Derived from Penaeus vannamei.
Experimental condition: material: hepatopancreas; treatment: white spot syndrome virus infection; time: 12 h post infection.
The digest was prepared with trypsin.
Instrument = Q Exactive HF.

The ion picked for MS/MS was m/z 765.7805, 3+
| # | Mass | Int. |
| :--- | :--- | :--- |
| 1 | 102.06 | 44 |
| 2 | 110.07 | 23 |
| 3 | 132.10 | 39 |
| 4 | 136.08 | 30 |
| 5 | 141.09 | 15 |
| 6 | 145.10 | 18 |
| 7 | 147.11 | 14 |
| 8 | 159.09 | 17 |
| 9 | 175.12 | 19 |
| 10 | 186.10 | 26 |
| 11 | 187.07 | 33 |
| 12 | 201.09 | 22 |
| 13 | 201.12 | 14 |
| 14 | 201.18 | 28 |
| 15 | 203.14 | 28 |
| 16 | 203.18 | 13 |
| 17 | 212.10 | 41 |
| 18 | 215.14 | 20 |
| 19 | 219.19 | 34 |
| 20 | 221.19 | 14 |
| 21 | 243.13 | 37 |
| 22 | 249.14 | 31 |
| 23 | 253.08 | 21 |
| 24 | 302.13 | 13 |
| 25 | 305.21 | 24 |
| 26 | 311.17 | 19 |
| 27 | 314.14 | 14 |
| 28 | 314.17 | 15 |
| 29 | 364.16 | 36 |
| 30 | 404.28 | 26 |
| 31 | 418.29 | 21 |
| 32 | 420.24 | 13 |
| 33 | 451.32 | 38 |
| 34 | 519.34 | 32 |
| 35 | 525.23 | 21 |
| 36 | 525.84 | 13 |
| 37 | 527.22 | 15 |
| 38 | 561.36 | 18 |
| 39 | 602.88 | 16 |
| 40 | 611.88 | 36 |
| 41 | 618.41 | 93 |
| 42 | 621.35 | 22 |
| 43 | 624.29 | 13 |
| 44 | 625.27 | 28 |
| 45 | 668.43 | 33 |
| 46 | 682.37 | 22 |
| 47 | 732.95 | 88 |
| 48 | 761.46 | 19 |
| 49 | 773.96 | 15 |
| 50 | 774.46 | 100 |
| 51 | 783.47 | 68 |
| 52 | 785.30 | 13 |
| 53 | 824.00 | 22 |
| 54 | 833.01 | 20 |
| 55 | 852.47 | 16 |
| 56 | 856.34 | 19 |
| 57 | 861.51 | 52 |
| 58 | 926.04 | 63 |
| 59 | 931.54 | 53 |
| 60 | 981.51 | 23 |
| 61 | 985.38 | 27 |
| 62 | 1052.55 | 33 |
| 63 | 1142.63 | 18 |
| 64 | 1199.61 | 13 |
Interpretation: (+304.21)-LK(+304.21)AEATLETVGEIEAL, probability 0.99
Elemental formula: C88[13C]14H175N23[15N]2O33
Precursor mass error: +0.1 ppm
Share of listed intensity explained: 38%
Cleavages seen: 12 of 15
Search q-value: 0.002
Source protein: Laminin subunit gamma-1 (C7M84_012048, A0A3R7NXU5)
Residues: 1054-1069
Organism: Penaeus vannamei
Specificity: one end was not made by the enzyme
Order taken from the database: K2-E4, I13-E14
Peak labels: [(774.46, "b9-H2O^2"), (732.95, "b8^2"), (783.47, "b9^2"), (926.04, "b12^2"), (861.51, "b11^2"), (102.06, "immonium E"), (132.10, "y1"), (611.88, "b6^2"), (668.43, "b7^2"), (203.14, "y2"), (824.00, "b10-H2O^2"), (418.29, "b1"), (833.01, "b10^2"), (561.36, "b5^2"), (602.88, "b6-H2O^2"), (314.17, "y3-H2O"), (525.84, "b4^2"), (302.13, "int EAT")]